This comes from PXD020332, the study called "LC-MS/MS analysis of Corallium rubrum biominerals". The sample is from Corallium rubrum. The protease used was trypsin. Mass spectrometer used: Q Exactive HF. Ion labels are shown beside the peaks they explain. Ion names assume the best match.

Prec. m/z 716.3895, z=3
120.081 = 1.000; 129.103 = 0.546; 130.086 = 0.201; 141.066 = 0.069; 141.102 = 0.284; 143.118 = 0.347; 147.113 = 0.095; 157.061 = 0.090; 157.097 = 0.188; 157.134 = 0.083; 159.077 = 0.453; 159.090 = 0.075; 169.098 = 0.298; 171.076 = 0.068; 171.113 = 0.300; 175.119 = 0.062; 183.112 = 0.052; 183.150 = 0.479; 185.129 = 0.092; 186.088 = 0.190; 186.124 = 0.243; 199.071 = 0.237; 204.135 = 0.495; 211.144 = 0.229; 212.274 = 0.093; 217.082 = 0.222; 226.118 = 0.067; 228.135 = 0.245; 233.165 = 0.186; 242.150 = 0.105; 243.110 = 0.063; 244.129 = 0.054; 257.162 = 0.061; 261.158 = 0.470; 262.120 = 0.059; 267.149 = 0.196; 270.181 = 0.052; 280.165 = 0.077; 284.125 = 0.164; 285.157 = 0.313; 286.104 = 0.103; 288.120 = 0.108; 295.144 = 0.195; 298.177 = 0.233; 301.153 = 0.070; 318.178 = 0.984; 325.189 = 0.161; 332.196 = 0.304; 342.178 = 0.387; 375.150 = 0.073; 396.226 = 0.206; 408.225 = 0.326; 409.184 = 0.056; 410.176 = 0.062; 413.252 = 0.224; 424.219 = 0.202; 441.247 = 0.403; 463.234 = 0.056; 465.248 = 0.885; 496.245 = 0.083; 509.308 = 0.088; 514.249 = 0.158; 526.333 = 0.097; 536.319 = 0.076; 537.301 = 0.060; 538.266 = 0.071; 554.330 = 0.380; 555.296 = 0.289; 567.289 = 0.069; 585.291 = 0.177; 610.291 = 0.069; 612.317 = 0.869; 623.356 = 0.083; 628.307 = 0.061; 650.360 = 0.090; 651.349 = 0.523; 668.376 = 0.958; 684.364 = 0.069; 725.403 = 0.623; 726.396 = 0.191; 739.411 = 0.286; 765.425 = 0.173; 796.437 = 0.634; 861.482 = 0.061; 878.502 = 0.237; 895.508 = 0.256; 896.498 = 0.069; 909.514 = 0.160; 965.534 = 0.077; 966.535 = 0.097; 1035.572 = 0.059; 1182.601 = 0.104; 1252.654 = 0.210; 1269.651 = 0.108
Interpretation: not identified
Observed mass: 2146.147 Da